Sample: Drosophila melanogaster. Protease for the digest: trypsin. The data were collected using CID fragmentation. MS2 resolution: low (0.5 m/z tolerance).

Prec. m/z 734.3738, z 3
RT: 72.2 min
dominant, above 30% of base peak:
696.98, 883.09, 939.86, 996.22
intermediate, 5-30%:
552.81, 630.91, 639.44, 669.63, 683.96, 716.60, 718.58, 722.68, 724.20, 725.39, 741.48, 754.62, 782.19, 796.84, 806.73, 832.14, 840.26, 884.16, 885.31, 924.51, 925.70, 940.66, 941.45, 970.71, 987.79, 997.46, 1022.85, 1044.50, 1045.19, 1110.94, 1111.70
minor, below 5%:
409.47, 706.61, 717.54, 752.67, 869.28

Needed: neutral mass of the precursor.
2200.100 Da, obtained as 3 × (m/z − 1.00728).

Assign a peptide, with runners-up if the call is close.
* LPIISDDLSHWSDIFTWR, probability 0.99

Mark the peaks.
y17 3+ at 696.98; y11 2+ at 724.20; b14 2+ at 796.84; y14 2+ at 883.09; y7 at 924.51; y15 2+ at 939.86; y16 2+ at 996.22; y17 2+ at 1044.50

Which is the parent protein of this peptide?
Transcription-associated protein 1 (Nipped-A, Q8I8U7), residues 2891 to 2908.

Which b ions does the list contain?
b14.

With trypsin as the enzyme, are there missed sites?
Count: 0.